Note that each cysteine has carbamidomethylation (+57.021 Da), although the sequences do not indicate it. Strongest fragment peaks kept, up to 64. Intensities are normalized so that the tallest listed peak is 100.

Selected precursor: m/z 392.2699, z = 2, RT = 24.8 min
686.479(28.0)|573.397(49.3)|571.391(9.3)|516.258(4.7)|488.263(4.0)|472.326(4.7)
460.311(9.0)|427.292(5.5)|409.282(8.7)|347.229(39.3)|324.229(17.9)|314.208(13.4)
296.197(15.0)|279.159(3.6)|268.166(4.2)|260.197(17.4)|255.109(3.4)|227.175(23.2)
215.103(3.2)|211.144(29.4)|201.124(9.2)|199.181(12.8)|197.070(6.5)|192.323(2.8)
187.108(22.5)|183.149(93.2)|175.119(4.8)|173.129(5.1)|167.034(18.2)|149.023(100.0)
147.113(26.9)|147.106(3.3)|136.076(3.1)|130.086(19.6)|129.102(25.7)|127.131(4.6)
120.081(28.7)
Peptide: PLLISLK
Est. probability: 0.99
Close rivals: none close
Theoretical neutral mass: 782.5266 Da | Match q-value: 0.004 | Measured neutral mass: 782.525 Da | Cleavage: one end was not made by the enzyme
Marked peaks: 129.102 [y1-H2O]; 130.086 [y1-NH3]; 147.113 [y1]; 173.129 [int. IS-CO]; 183.149 [a2]; 199.181 [int. LL-CO]; 201.124 [int. IS]; 211.144 [b2]; 227.175 [int. LL]; 260.197 [y2]; 296.197 [int. LIS-H2O]; 314.208 [int. LIS]; 324.229 [b3]; 347.229 [y3]; 427.292 [int. LLIS]; 460.311 [y4]; 573.397 [y5]; 686.479 [y6]

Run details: Organism(s): Homo sapiens. Conditions of this sample: material: sputum. The protease used was trypsin. Acquisition was done on Q Exactive HF.